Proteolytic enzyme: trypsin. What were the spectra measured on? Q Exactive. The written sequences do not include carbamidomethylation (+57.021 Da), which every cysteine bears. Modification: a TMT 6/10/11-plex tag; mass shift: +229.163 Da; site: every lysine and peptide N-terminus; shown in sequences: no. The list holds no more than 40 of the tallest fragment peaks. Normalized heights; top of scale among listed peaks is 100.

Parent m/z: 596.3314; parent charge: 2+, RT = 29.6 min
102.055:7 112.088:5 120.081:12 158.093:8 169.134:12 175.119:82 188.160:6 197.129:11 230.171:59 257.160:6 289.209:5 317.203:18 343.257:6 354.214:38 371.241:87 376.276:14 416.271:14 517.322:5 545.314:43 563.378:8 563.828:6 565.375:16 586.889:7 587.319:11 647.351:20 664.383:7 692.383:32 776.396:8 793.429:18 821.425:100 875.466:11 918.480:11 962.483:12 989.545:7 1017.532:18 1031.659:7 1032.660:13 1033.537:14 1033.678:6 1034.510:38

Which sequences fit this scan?
SVEFEPVR, 0.99

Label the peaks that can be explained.
102.055: imm E; 112.088: imm R-NH3; 120.081: imm F; 158.093: y1-NH3; 169.134: int(PV-CO); 175.119: y1; 197.129: int(PV); 230.171: cleaved tag; 257.160: y2-NH3; 289.209: a1; 317.203: b1; 354.214: y3-NH3; 371.241: y3; 416.271: b2; 517.322: a3; 545.314: b3; 647.351: y5; 664.383: a4; 692.383: b4; 776.396: y6; 793.429: a5; 821.425: b5; 875.466: y7; 918.480: b6

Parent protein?
Probable proton-coupled zinc antiporter SLC30A3 (Slc30a3, P97441), residues 299 to 306.

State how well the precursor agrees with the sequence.
The theoretical m/z is 596.3322, which gives an error of -1.3 ppm.

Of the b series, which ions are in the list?
b1, b2, b3, b4, b5 and b6.